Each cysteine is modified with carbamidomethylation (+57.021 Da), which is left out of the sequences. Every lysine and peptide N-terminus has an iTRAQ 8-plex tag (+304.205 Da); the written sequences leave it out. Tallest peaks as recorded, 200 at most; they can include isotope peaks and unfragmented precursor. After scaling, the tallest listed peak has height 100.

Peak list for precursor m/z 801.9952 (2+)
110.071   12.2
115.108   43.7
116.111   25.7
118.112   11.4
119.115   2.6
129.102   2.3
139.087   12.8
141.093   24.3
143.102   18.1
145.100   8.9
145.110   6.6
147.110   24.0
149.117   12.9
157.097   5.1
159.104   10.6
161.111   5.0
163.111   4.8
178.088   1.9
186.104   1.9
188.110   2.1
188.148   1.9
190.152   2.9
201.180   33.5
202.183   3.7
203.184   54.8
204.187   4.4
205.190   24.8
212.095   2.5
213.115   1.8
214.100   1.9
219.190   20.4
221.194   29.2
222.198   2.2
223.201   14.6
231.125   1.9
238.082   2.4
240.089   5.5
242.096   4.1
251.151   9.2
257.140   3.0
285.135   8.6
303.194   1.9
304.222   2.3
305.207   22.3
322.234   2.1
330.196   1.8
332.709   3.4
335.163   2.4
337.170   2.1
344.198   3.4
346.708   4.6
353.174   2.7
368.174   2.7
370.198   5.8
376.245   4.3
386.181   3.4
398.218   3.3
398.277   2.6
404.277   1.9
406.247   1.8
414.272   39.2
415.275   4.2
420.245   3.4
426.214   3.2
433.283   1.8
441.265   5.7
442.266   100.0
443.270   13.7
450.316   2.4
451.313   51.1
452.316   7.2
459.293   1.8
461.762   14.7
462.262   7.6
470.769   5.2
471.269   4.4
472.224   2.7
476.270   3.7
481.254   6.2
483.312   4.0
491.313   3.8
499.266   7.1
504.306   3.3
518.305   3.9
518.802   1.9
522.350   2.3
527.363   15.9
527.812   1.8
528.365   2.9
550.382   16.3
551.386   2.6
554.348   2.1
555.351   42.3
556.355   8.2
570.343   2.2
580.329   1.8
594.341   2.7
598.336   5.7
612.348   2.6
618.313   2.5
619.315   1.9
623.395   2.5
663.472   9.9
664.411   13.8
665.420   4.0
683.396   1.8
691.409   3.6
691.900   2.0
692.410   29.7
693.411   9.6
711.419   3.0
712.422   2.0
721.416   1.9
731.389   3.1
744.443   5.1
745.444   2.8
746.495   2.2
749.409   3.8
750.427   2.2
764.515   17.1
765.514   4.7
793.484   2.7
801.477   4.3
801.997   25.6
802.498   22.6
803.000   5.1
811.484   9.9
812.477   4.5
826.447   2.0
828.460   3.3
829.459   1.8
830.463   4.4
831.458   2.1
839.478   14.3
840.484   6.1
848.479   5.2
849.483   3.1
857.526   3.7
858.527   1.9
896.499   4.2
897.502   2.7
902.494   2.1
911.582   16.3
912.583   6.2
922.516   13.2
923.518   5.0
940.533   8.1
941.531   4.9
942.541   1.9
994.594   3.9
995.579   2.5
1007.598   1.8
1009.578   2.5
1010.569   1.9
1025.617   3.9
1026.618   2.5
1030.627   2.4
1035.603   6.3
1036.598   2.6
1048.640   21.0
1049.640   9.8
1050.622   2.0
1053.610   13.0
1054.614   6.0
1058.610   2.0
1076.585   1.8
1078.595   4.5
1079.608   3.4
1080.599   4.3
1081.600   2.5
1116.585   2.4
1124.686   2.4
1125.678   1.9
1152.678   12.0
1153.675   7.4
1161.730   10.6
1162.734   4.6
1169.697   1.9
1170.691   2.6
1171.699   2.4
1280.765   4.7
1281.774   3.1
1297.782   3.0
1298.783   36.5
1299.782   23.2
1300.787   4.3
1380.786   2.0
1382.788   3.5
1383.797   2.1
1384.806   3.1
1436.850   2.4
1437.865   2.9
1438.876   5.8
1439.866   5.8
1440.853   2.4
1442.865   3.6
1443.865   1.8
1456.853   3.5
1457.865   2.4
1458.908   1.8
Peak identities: H immonium at 110.071, reporter at 115.108, reporter at 116.111, reporter at 118.112, reporter at 119.115, int LH at 251.151, int HF-28 at 257.140, int HF at 285.135, int HFT at 386.181, int LHF at 398.218, a1 at 414.272, a1 13C at 415.275, b4^2 at 420.245, b1 at 442.266, b1 13C at 443.270, y1 at 451.313, y1 13C at 452.316, b5-18^2 at 461.762, b5-18^2 13C at 462.262, b5^2 at 470.769, b5^2 13C at 471.269, int LHFT at 499.266, b6-18^2 at 518.305, b6-18^2 13C at 518.802, a2 at 527.363, a2 13C at 528.365, y2 at 550.382, y2 13C at 551.386, b2 at 555.351, b2 13C at 556.355, y3 at 663.472, a3 at 664.411, a3 13C at 665.420, b3 at 692.410, b3 13C at 693.411, y4-18 at 746.495, y4 at 764.515, y4 13C at 765.514, precursor-17^2 at 793.484, precursor^2 at 801.997, precursor^2 13C at 802.498, precursor^2 13C2 at 803.000, a4 at 811.484, b4 at 839.478, b4 13C at 840.484, y5 at 911.582, y5 13C at 912.583, b5-18 at 922.516, b5-18 13C at 923.518, b5 at 940.533, b5 13C at 941.531, b5 13C2 at 942.541, a6 at 1025.617, a6 13C at 1026.618, y6-18 at 1030.627, b6-18 at 1035.603, b6-18 13C at 1036.598, y6 at 1048.640, y6 13C at 1049.640, b6 at 1053.610, b6 13C at 1054.614, a7 at 1124.686, b7 at 1152.678, b7 13C at 1153.675, y7 at 1161.730, y7 13C at 1162.734
Likeliest peptide: HLHFTLVK [very high]
Chemical formula: C62[13C]14H123N19[15N]2O16
Calculated monoisotopic mass: 1601.9867 Da
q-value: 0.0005
Order not shown by the fragments: none

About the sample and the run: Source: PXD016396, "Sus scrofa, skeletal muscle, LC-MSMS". The analysed material came from Sus scrofa domesticus. Experimental condition: run type: fraction series; strain: Duroc x Landrace x Large White crossbred; material: longissimus dorsi skeletal muscle; multiplexed diets: control (1.31% lysine), lysine deficiency (0.83% lysine), lysine rescue, pooled reference; fraction: 10. Digested with trypsin. Instrument: Orbitrap Fusion (fragmentation by HCD).